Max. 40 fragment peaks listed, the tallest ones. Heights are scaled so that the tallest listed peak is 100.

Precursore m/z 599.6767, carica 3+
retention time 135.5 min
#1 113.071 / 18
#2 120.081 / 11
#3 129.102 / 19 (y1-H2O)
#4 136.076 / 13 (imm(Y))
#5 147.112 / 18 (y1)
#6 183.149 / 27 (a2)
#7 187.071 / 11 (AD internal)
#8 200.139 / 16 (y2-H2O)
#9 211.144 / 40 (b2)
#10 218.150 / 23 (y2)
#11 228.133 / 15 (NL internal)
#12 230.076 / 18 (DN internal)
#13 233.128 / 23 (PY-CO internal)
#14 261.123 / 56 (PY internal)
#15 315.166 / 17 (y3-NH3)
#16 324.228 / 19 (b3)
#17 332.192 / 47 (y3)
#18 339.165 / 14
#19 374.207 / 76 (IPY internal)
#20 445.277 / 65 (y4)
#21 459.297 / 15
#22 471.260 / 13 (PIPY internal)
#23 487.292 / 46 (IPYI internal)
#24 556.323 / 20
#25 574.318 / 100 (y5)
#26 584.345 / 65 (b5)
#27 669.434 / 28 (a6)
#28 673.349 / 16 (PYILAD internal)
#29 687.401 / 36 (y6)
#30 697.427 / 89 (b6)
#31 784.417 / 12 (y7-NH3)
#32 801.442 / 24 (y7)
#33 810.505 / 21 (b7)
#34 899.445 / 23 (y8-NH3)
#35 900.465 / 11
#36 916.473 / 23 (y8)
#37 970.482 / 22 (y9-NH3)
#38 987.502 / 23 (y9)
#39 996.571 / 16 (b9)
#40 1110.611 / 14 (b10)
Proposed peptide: LPIPYILADNLELNAK (confident, 98%)
PTMs: none
Bonds covered: 13 of 15
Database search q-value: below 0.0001
Measured neutral mass: 1796.008 Da
Residues whose order the peaks leave open: L1-P2, P4-Y5

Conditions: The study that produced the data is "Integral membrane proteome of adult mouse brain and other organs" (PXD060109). Sample origin: Mus musculus. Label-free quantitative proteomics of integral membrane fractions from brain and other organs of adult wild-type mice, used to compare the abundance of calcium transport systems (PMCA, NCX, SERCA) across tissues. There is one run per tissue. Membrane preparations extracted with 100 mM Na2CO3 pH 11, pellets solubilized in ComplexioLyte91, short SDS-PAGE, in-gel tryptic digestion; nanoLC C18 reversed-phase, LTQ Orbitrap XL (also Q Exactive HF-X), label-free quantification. Experimental condition: genotype: wild type; material: kidney; extract: integral membrane fraction (carbonate-extracted); time: adult. Protease: trypsin.